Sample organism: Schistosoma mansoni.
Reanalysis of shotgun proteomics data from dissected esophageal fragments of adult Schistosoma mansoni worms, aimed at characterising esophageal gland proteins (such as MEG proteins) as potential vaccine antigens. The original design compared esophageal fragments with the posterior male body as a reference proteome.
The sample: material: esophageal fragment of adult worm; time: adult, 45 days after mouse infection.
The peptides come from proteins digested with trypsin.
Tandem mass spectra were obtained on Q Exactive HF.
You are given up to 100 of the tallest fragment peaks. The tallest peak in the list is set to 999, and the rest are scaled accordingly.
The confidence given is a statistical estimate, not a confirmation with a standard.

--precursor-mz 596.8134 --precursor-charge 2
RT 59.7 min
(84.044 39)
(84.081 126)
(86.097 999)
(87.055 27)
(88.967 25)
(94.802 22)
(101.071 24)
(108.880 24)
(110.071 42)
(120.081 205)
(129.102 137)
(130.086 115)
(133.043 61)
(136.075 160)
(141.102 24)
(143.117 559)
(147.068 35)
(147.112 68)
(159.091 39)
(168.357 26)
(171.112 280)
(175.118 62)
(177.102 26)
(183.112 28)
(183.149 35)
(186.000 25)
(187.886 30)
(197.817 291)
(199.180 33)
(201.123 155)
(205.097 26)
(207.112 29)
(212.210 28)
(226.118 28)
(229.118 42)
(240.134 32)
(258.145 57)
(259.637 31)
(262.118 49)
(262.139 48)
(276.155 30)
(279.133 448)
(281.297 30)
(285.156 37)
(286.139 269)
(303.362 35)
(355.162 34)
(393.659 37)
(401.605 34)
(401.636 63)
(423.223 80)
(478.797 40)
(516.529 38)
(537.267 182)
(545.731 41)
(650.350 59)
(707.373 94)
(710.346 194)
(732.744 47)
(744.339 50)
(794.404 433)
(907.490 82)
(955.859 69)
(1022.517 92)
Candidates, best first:
1. GLDLSGINFEK 0.99
PTMs: none
Theoretical neutral mass: 1191.6136 Da
Precursor mass error: -1.1 ppm
Intensity explained: 64%
Bonds covered: 9 of 10
Organism: Schistosoma mansoni
Measured neutral mass: 1191.612 Da
Peaks accounted for: imm L/I (86.097), a2 (143.117), y7 (794.404), b2 (171.112), b3 (286.139), imm F (120.081), y4 (537.267), int LS (201.123), y1-H2O (129.102), imm K-NH3 (84.081), y1-NH3 (130.086), y6 (707.373), y9 (1022.517), y8 (907.490), y3 (423.223), y1 (147.112), y5 (650.350), a3 (258.145), int NF (262.118), int LD (229.118), imm E-H2O (84.044), int GIN (285.156), y2 (276.155), int LS-H2O (183.112), imm N (87.055)